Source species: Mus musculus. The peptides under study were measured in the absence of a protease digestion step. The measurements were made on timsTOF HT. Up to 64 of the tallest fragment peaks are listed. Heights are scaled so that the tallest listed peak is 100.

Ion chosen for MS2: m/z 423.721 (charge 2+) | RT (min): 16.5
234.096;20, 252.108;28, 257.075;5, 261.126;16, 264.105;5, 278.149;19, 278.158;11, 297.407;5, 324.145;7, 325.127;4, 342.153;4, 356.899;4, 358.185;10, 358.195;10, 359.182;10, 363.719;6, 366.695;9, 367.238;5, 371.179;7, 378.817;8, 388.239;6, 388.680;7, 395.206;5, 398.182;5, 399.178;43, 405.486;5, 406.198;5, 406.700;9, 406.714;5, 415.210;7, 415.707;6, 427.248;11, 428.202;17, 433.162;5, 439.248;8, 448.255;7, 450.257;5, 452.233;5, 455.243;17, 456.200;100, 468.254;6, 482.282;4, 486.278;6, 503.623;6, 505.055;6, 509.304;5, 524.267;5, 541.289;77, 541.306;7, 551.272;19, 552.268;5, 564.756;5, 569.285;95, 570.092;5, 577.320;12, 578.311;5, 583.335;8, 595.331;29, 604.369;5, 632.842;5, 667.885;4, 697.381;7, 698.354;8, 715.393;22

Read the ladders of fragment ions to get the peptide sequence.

From precursor m/z 423.721 and charge 2+, the neutral mass comes to 845.427 Da.

Take water plus a proton (19.018) as the start and read the y series from the C-terminus:
y2 278.149: +259.131 = a mass that would fit K + M
y4 448.255: +170.106 = a mass that would fit A + V, or G + L/I
y5 595.331: +147.076 = F
Interval from the last y ion to the full peptide (MH+): 251.10 = a mass that would fit H + N

In the b series, reading runs from the N-terminus and begins at a proton (1.007):
b ion 252.108: +251.101 = a mass that would fit H + N
b ion 399.178: +147.070 = F
b ion 456.200: +57.022 = G
b ion 569.285: +113.085 = L/I
b ion 697.381: +128.096 = K
MH+ - H2O - last b ion: 131.04 = M

So far the sequence reads <251.101>FGLKM, with masses in place of the unread parts. Each L may be isoleucine.

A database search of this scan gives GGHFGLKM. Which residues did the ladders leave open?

251.101 Da is GGH, whose residues add up to 251.102.
Its calculated mass is 845.422 Da, and the precursor gives 845.427.

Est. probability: 99%
Peak annotations: {"456.200": "b5", "569.285": "b6", "541.289": "a6", "399.178": "b4", "595.331": "y5", "252.108": "b3", "234.096": "b3-H2O", "551.272": "b6-H2O", "278.149": "y2", "455.243": "int. HFGL", "428.202": "a5", "261.126": "y2-NH3", "358.185": "y6-NH3 2+", "366.695": "y6 2+", "371.179": "a4", "697.381": "b7", "415.210": "p-NH3 2+", "448.255": "y4", "578.311": "y5-NH3", "395.206": "y7 2+"}